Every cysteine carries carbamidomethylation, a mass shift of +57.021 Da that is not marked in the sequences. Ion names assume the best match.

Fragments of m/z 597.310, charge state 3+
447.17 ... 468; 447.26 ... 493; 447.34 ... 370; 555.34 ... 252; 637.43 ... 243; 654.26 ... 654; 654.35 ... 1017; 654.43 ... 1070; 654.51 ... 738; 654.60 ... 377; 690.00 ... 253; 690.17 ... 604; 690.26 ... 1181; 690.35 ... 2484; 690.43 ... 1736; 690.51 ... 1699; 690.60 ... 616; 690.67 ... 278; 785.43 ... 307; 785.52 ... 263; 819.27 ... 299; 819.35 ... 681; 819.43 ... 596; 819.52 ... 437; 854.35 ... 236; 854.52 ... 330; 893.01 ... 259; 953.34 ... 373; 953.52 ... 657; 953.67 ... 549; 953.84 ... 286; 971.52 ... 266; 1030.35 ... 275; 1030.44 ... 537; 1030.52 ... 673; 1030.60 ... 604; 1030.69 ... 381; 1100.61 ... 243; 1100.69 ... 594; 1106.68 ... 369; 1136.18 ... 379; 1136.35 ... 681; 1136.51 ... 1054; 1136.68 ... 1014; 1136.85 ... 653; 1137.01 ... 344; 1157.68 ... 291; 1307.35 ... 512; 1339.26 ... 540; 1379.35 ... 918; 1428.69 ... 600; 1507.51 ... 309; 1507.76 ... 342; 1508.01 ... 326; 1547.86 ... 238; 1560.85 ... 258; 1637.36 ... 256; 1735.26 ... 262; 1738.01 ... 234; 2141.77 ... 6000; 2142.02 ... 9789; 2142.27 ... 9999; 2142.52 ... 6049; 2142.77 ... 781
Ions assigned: 690.35 = y7 | 819.35 = y8 | 1136.51 = y11 | 555.34 = b5 | 654.43 = b6 | 785.43 = b7 | 971.52 = b9 | 1100.69 = b10 | 637.43 = b6-NH3 | 854.52 = b8-H2O | 953.52 = b9-H2O
What it could be:
1. LDNVLVMSVEPGFGGQK	0.90
Mods: none | Chemical formula: C79H128N20O25S | Share of listed intensity explained: 12% | From protein: Ribulose-phosphate 3-epimerase (rpe, A0AAE2EJ08) | Position in protein: 139-155 | Observed mass: 1788.908 Da

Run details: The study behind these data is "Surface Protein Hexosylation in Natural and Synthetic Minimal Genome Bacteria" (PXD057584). The study's record names Mycoplasmoides genitalium G37 and Mycoplasma mycoides subsp. capri str. GM12. Sample details: strain: JCVI-Syn3A; material: membrane-enriched cell fraction; genotype: synthetic minimal genome; medium: SP4 medium with 3 mg/mL maltose; time: stationary phase; extract: trypsin/Lys-C digest, C18 cleanup. The digest was prepared with trypsin. Which instrument? LTQ Orbitrap Velos Pro. The fragment scans are low resolution (about ±0.5 m/z).